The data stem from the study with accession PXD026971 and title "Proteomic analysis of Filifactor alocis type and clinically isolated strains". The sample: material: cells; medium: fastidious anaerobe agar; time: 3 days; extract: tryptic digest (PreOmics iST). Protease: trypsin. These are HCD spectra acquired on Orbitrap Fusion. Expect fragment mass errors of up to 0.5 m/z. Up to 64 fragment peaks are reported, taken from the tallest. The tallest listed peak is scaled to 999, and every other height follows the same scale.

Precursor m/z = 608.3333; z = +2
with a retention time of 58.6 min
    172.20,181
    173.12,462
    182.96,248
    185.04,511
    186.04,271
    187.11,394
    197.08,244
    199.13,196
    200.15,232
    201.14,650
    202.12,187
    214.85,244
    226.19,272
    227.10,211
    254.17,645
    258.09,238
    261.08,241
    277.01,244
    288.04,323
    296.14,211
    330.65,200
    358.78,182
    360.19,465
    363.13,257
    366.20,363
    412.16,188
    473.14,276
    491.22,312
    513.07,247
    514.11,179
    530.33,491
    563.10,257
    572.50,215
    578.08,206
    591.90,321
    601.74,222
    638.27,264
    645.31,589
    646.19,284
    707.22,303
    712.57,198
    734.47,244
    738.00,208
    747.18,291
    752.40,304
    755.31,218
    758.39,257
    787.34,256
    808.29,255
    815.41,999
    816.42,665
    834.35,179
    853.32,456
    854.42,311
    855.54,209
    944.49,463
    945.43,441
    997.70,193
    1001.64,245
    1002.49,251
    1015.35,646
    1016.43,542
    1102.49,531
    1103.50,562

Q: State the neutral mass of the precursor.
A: From (m/z − 1.00728) × 2 we get 1214.652 Da.

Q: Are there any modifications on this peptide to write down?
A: No.

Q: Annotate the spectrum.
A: 261.08 [y2]; 360.19 [y3]; 530.33 [y5]; 645.31 [y6]; 758.39 [y7]; 815.41 [y8]; 944.49 [y9]; 1015.35 [y10]; 1102.49 [y11]; 201.14 [b2]; 254.17 [b3-H2O]; 173.12 [a2]; 473.14 [y4 or y9++]; 646.19 [y6 isotope]; 816.42 [y8 isotope]

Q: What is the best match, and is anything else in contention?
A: ISAEGIDGIVNK
Conf.: 0.99
Alternatives: none found